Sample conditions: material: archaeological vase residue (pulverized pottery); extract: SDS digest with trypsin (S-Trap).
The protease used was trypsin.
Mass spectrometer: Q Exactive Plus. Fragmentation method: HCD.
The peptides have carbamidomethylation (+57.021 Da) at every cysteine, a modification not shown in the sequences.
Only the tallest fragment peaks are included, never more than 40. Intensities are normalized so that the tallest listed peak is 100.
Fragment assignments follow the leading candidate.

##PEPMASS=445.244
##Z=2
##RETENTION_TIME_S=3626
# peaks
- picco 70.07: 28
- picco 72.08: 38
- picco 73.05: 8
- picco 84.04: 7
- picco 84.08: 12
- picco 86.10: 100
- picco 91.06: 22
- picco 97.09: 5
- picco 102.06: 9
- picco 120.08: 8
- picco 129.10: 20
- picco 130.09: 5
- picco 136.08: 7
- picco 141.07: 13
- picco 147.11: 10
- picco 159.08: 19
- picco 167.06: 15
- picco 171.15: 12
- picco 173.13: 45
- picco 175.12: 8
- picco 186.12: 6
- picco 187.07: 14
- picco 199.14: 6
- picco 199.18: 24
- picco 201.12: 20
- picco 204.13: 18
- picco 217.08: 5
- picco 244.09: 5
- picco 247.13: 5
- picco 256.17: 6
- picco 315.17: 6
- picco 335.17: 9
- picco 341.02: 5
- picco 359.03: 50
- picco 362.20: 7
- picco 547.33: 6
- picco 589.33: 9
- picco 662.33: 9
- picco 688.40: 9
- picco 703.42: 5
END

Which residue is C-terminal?
Lysine (K)

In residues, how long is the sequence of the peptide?
A total of 9 residues.

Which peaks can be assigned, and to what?
147.11 (y1) | 204.13 (y2) | 335.17 (y3) | 547.33 (y5) | 703.42 (y7) | 187.07 (b2) | 244.09 (b3) | 129.10 (y1-H2O) | 130.09 (y1-NH3) | 186.12 (y2-H2O) | 159.08 (a2) | 256.17 (internal GVV) | 72.08 (imm V) | 84.04 (imm E-H2O) | 84.08 (imm K-NH3) | 86.10 (imm L/I) | 102.06 (imm E)

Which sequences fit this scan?
1. GEGVVLMGK (firm, 99%)

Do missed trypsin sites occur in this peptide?
None present.

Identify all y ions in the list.
y1, y2, y3, y5 and y7.